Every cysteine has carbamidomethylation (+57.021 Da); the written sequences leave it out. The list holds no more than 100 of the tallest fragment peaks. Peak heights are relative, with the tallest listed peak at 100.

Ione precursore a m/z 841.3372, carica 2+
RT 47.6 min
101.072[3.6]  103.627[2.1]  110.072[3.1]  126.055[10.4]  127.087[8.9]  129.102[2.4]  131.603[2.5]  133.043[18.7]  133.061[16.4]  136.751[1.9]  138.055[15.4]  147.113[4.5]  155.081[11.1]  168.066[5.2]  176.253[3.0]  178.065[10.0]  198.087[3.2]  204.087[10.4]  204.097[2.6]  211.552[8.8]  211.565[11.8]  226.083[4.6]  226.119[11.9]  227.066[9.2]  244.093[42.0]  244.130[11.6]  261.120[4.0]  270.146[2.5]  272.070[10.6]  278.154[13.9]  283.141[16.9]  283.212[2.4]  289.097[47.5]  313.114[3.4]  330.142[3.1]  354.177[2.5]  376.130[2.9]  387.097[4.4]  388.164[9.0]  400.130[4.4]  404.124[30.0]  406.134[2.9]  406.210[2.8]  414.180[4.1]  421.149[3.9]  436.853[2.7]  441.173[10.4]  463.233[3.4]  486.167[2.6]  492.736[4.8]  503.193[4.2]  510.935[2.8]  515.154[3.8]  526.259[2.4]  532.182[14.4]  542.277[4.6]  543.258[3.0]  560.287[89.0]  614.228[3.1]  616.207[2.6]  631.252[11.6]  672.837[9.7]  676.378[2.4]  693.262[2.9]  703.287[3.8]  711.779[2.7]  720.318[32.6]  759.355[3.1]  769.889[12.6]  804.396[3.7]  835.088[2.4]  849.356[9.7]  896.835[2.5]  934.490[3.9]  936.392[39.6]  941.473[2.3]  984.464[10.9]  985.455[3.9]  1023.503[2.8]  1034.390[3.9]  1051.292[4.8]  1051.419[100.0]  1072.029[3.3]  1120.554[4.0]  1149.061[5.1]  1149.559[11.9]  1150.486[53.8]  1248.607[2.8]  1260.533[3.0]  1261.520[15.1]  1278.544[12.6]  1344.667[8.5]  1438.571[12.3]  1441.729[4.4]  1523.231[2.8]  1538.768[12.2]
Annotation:
147.113  y1 +K
278.154  y2 +M
406.210  y3 +Q
463.233  y4 +G
560.287  y5 +P
720.318  y6 +C
849.356  y7 +Q(deam)
936.392  y8 +S
1051.419  y9 +D
1150.486  y10 +V
1278.544  y11 +Q
1438.571  y12 +C
244.093  b2 +DQ
404.124  b3 +C
532.182  b4 +Q
631.252  b5 +V
129.102  y1-H2O
543.258  y5-NH3
703.287  y6-NH3
1034.390  y9-NH3
1260.533  y11-H2O
1261.520  y11-NH3
226.083  b2-H2O
227.066  b2-NH3
387.097  b3-NH3
515.154  b4-NH3
614.228  b5-NH3
376.130  a3
127.087  int. PG-CO
155.081  int. PG
283.141  int. PGQ
289.097  int. QC
388.164  int. CQV
414.180  int. PGQM
503.193  int. CQVD
101.072  imm. Q
133.043  imm. C(cam)
Proposed sequence: DQCQVDSQ(deam)CPGQMK 99%
Modifications: deamidation on Q8; Precursor mass error: +3.4 ppm; Matched intensity: 67%; Cleavages seen: 12 of 13; Taxon: Homo sapiens

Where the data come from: Sample organism: Homo sapiens. Sample conditions: material: stimulated saliva; extract: LysC and trypsin digest; method: nano-LC C18 reversed phase, Q Exactive HF, top12 DDA HCD. The proteins underwent trypsin digestion. Precursors were fragmented using HCD.